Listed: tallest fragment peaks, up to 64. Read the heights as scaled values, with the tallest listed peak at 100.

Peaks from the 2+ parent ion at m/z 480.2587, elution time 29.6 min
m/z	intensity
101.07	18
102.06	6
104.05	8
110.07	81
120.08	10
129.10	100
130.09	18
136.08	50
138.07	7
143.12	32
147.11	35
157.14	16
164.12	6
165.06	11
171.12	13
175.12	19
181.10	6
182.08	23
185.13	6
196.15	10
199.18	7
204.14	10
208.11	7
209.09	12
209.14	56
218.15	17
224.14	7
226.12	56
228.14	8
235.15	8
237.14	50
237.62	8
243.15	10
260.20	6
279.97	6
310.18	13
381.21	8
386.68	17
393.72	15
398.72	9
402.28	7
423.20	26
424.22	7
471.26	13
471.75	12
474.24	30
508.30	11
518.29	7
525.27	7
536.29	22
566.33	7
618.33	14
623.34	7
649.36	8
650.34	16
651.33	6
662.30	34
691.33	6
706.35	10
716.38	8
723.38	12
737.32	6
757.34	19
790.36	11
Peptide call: HVADLNKY (0.99)
Mods: none; Elemental formula: C43H66N12O13; Calculated mass: 958.4872 Da; Matched intensity: 38%; Cleavages seen: 5 of 7; Residues whose order the peaks leave open: H1-V2, A3-D4
Labelled peaks: 182.08 y1 +Y, 310.18 y2 +K, 424.22 y3 +N, 723.38 y6 +ADL, 237.14 b2 +HV, 423.20 b4 +AD, 536.29 b5 +L, 650.34 b6 +N, 706.35 y6-NH3, 518.29 b5-H2O, 381.21 b7-NH3++, 209.14 a2, 508.30 a5, 471.26 parent-H2O++, 471.75 parent-NH3++, 110.07 immonium H, 136.08 immonium Y

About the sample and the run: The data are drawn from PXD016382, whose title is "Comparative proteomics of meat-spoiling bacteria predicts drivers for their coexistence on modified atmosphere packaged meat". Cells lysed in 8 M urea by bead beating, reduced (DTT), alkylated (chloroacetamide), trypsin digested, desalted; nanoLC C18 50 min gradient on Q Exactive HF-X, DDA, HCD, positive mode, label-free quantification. Sample conditions: material: bacterial cells; medium: meat simulation medium; time: exponential growth phase. The proteins underwent trypsin digestion. Fragment spectra were generated by HCD and measured on Q Exactive HF-X.